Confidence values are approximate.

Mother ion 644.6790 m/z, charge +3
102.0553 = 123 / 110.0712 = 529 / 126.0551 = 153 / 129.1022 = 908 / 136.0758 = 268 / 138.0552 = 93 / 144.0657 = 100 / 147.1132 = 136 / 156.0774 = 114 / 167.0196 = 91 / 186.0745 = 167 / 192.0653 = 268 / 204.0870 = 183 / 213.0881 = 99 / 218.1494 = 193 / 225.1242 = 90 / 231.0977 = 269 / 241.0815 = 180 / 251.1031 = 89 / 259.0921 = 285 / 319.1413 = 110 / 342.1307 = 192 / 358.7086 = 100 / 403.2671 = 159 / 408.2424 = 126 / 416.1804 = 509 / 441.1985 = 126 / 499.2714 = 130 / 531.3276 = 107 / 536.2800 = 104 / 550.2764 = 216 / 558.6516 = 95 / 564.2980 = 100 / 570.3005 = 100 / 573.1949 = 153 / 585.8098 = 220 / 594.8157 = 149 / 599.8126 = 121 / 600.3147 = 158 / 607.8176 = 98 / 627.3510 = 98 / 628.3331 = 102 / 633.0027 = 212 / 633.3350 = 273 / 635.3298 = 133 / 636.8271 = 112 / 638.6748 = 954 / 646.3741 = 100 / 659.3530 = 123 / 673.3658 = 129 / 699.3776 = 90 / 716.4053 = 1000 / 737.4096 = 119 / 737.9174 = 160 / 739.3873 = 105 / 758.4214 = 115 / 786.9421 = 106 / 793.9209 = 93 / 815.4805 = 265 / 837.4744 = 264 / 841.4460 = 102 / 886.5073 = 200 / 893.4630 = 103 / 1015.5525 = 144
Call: EETVKKAMEAVANQGKAK (99%)
PTMs: none
Molecular formula: C81H142N24O28S
Calculated mass: 1931.0146 Da
Precursor mass error: +0.3 ppm
Explained intensity: 59%
Protein match: phosphoglycerate mutase (2,3-diphosphoglycerate-dependent) (LOC113467714, A0A3Q0IUE3)
Protein positions: 85-102
Residues the ladder does not order: K6-M8, A12-N13, G15-K16
What each peak is: 102.0553 = a1 | 129.1022 = y1-H2O | 147.1132 = y1 | 218.1494 = y2 | 231.0977 = a2 | 241.0815 = b2-H2O | 259.0921 = b2 | 342.1307 = b3-H2O | 358.7086 = y7²⁺ | 403.2671 = y4 | 408.2424 = y8²⁺ | 441.1985 = b4-H2O | 499.2714 = y10-H2O²⁺ | 531.3276 = y5 | 550.2764 = b10-H2O²⁺ | 558.6516 = y16³⁺ | 599.8126 = b11-H2O²⁺ | 600.3147 = y12-H2O²⁺ | 628.3331 = y6-NH3 | 635.3298 = b12-H2O²⁺ | 638.6748 = parent-H2O³⁺ | 673.3658 = y13²⁺ | 699.3776 = y7-NH3 | 716.4053 = y7 | 737.4096 = y14²⁺ | 737.9174 = y14²⁺ 13C | 786.9421 = y15²⁺ | 815.4805 = y8 | 837.4744 = y16²⁺ | 886.5073 = y9 | 893.4630 = b17²⁺ | 1015.5525 = y10

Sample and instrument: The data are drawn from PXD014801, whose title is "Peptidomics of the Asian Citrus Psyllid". The sample derives from Diaphorina citri. These are peptides measured without any protease digest. Data were collected on Orbitrap Fusion Lumos.